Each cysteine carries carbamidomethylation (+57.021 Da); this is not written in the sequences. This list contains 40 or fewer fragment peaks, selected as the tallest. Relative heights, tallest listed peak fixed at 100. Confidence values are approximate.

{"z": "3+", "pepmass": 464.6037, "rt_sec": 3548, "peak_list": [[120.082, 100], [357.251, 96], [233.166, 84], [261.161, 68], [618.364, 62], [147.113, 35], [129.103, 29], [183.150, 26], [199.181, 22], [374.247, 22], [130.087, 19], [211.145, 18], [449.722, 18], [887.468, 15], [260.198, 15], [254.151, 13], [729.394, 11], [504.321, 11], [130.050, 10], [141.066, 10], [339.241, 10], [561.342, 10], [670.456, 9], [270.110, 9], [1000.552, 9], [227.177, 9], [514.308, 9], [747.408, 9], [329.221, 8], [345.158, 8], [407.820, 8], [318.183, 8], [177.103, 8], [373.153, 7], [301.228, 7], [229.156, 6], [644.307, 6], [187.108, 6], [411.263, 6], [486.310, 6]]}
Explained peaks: 120.08: imm F, 129.10: y1-H2O, 130.09: y1-NH3, 147.11: y1, 183.15: PL-CO internal, 199.18: IL-CO internal, 211.15: PL internal, 227.18: IL internal, 233.17: a2, 260.20: y2, 261.16: b2, 339.24: y3-H2O, 357.25: y3, 374.25: b3, 486.31: y4-H2O, 504.32: y4, 561.34: y5, 618.36: y6, 729.39: y7-H2O, 747.41: y7, 887.47: y9-H2O, 1000.55: y10-H2O
Sequence: LFILGTEGGFPLK
Confidence in the match: 99%
Modifications: none | Bond coverage: 9 of 12 | Species: Homo sapiens

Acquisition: The sample was taken from Homo sapiens. Digested with trypsin. Ions fragmented via HCD.